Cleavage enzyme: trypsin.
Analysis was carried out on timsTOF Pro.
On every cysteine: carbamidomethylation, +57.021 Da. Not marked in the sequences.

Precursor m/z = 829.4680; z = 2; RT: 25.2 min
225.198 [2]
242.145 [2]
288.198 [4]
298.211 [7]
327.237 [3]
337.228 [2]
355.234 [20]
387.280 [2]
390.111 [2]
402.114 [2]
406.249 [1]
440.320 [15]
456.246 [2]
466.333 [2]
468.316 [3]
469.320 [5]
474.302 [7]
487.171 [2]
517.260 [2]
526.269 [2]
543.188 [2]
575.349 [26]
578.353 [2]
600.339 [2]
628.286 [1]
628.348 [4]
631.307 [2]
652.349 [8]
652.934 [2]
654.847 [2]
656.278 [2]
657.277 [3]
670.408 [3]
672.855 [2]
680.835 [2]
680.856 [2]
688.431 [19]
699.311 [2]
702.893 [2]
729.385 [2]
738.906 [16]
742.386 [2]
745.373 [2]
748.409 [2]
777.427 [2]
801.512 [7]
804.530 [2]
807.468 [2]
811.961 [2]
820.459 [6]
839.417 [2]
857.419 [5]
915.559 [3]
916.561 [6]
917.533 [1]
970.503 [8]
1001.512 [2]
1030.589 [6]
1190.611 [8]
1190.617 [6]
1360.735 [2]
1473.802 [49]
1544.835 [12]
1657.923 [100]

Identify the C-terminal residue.
R, arginine.

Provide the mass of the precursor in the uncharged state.
M = (m/z − 1.00728) × 2 = 1656.921 Da.

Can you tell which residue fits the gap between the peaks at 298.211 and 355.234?
Here the gap is 57.023, a match for glycine (G) with its residue mass of 57.021.

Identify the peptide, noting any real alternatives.
IALGLCDNLLTSVIR (99%)

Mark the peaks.
1657.923 is precursor; 1473.802 is y13; 575.349 is y5; 355.234 is b4; 688.431 is y6; 440.320 is a5; 1544.835 is y14; 970.503 is b9; 652.349 is y11++; 801.512 is y7; 298.211 is b3; 474.302 is y4; 1190.617 is y10; 1030.589 is y9; 820.459 is precursor-H2O++; 857.419 is b8; 628.348 is b6; 288.198 is y2; 468.316 is b5; 327.237 is a4; 915.559 is y8; 839.417 is b8-H2O; 456.246 is int DNLL; 680.856 is y12++; 1360.735 is y12; 337.228 is b4-H2O

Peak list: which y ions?
y2, y4, y5, y6, y7, y8, y9, y10, y11, y12, y13 and y14.

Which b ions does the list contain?
b3, b4, b5, b6, b8 and b9.

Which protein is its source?
Phosphopantothenoylcysteine decarboxylase subunit VHS3 (VHS3, Q08438), residues 482 to 496 (other genes whose proteins hold it: 1).